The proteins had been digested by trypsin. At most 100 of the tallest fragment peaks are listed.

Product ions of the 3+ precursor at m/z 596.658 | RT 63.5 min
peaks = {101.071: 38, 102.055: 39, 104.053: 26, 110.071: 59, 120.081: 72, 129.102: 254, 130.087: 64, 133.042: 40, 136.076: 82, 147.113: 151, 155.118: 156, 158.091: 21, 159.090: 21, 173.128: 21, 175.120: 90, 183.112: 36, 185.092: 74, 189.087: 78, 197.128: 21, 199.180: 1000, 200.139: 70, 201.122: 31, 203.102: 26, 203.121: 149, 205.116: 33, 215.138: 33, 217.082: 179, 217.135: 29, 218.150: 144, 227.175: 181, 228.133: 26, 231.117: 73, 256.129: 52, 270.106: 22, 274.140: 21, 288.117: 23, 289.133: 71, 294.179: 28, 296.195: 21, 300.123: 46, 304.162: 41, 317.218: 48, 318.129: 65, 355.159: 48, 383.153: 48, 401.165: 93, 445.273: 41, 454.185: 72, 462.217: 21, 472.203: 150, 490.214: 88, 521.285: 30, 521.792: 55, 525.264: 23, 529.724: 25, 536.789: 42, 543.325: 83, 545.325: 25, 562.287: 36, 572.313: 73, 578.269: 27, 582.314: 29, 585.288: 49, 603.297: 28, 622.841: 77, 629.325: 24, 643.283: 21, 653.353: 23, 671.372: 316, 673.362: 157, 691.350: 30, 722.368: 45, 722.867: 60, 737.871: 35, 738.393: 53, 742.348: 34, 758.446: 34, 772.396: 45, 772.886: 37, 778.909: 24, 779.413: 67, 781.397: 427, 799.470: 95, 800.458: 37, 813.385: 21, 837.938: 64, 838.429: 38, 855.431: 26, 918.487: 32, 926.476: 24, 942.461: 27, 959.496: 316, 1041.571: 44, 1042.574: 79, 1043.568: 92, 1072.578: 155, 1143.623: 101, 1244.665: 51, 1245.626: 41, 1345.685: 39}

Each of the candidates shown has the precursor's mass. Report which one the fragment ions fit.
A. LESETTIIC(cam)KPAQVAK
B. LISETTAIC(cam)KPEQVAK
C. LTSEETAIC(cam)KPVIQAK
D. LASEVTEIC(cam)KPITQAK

Option B.

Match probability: 0.99
Peak annotations:
- immonium Q, 101.071
- immonium E, 102.055
- y1-H2O, 129.102
- y1-NH3, 130.087
- immonium C(cam), 133.042
- y1, 147.113
- int(TT-H2O), 185.092
- int(SE-CO), 189.087
- a2, 199.180
- y2-H2O, 200.139
- y2-NH3, 201.122
- int(TT), 203.102
- int(SE), 217.082
- y2, 218.150
- b2, 227.175
- int(QV), 228.133
- int(TTA-H2O), 256.129
- int(TTA), 274.140
- int(C(cam)K), 289.133
- b3-H2O, 296.195
- y3, 317.218
- int(SET), 318.129
- int(PEQ), 355.159
- y4, 445.273
- int(PEQVA), 525.264
- y9 2+, 536.789
- y10 2+, 572.313
- y11 2+, 622.841
- y6, 671.372
- y12 2+, 673.362
- y14-H2O 2+, 772.396
- y14-NH3 2+, 772.886
- y14 2+, 781.397
- y7, 799.470
- y15 2+, 837.938
- y8, 959.496
- y9, 1072.578
- y10, 1143.623
- y11, 1244.665